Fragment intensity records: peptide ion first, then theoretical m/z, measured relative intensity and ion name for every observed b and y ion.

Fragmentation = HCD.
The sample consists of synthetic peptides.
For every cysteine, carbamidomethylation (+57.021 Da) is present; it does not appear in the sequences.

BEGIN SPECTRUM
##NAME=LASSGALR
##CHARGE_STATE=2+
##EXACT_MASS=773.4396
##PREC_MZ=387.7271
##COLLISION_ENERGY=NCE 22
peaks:
661.363 30% [y7]
590.326 100% [y6]
503.294 13% [y5]
416.262 12% [y4]
359.240 2% [y3]
295.666 4% [y6²⁺]
272.160 4% [b3]
185.128 41% [b2]
175.119 2% [y1]
END SPECTRUM

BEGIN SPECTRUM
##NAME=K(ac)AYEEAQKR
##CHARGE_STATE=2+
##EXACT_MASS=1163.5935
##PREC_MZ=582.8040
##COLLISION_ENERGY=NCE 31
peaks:
994.495 35% [y8]
923.458 100% [y7]
760.395 40% [y6]
734.336 2% [b6]
663.298 3% [b5]
631.352 29% [y5]
534.256 6% [b4]
502.310 20% [y4]
497.751 10% [y8²⁺]
462.233 23% [y7²⁺]
431.272 7% [y3]
405.213 24% [b3]
303.214 8% [y2]
242.150 44% [b2]
175.119 16% [y1]
END SPECTRUM

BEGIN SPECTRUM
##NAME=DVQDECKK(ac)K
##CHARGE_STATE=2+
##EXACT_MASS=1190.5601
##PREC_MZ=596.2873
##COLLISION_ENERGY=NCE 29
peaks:
1045.462 14% [b8]
977.472 36% [y7]
849.413 72% [y6]
734.387 27% [y5]
605.344 18% [y4]
538.774 82% [y8²⁺]
489.240 100% [y7²⁺]
458.188 9% [b4]
445.313 7% [y3]
343.161 12% [b3]
317.218 21% [y2]
215.103 28% [b2]
147.113 24% [y1]
END SPECTRUM

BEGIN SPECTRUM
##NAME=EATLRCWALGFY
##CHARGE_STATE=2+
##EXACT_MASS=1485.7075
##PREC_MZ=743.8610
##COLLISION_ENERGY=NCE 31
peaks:
1305.641 16% [b11]
1286.635 8% [y10]
1185.587 4% [y9]
1158.572 100% [b10]
1101.551 83% [b9]
1072.503 7% [y8]
988.467 67% [b8]
917.430 22% [b7]
731.350 8% [b6]
653.324 5% [b11²⁺]
579.790 16% [b10²⁺]
571.320 11% [b5]
570.292 4% [y5]
551.279 5% [b9²⁺]
499.255 10% [y4]
494.737 26% [b8²⁺]
459.219 10% [b7²⁺]
386.171 16% [y3]
329.150 67% [y2]
302.135 5% [b3]
201.087 6% [b2]
182.081 84% [y1]
END SPECTRUM

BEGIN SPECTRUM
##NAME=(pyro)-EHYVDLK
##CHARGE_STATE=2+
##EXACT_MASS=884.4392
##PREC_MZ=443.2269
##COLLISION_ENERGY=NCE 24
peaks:
739.341 3% [b6]
637.356 29% [y5]
626.257 92% [b5]
511.230 10% [b4]
474.292 12% [y4]
412.162 25% [b3]
387.711 2% [y6²⁺]
375.224 14% [y3]
260.197 100% [y2]
249.098 45% [b2]
147.113 16% [y1]
END SPECTRUM

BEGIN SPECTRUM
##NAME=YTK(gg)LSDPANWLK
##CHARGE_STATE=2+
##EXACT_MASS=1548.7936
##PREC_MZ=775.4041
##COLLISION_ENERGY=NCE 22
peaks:
1403.695 10% [b11]
1290.611 13% [b10]
1285.690 10% [y10]
1104.532 8% [b9]
1043.552 72% [y9]
930.468 92% [y8]
843.436 25% [y7]
822.399 56% [b6]
728.409 81% [y6]
707.372 20% [b5]
693.872 32% [y11²⁺]
643.349 100% [y10²⁺]
620.340 56% [b4]
507.256 42% [b3]
446.276 7% [y3]
265.118 6% [b2]
260.197 14% [y2]
147.113 8% [y1]
END SPECTRUM

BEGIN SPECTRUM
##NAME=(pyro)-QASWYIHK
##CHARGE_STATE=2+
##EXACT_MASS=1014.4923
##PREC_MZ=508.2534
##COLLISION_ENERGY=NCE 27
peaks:
869.394 19% [b7]
833.430 7% [y6]
746.398 17% [y5]
732.335 4% [b6]
619.251 20% [b5]
560.319 100% [y4]
456.188 35% [b4]
417.219 63% [y6²⁺]
397.256 36% [y3]
373.703 26% [y5²⁺]
284.172 53% [y2]
270.108 5% [b3]
183.076 5% [b2]
147.113 30% [y1]
END SPECTRUM

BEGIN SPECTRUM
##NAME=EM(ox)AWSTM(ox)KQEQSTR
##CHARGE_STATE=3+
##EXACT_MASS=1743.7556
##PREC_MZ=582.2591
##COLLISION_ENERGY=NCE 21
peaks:
748.358 2% [y6]
734.846 38% [y12²⁺]
699.328 28% [y11²⁺]
627.760 1% [b10²⁺]
620.300 8% [y5]
606.288 100% [y10²⁺]
562.772 23% [y9²⁺]
512.248 6% [y8²⁺]
499.210 2% [b8²⁺]
491.257 11% [y4]
438.730 5% [y7²⁺]
374.683 1% [y6²⁺]
363.199 6% [y3]
348.122 3% [b3]
310.654 1% [y5²⁺]
277.085 7% [b2]
246.132 1% [y4²⁺]
END SPECTRUM

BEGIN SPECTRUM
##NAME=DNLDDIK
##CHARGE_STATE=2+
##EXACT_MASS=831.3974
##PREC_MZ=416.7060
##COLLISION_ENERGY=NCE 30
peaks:
717.378 18% [y6]
603.335 66% [y5]
490.251 70% [y4]
458.188 5% [b4]
375.224 43% [y3]
343.161 2% [b3]
260.197 100% [y2]
230.077 86% [b2]
147.113 95% [y1]
END SPECTRUM

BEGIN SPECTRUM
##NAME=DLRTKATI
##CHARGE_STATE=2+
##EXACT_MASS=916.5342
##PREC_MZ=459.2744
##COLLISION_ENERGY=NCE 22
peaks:
786.447 6% [b7]
689.430 2% [y6]
685.399 20% [b6]
614.362 15% [b5]
401.761 100% [y7²⁺]
393.727 52% [b7²⁺]
385.219 7% [b3]
345.219 3% [y6²⁺]
343.203 3% [b6²⁺]
307.685 1% [b5²⁺]
304.187 3% [y3]
233.150 20% [y2]
229.118 2% [b2]
132.102 4% [y1]
END SPECTRUM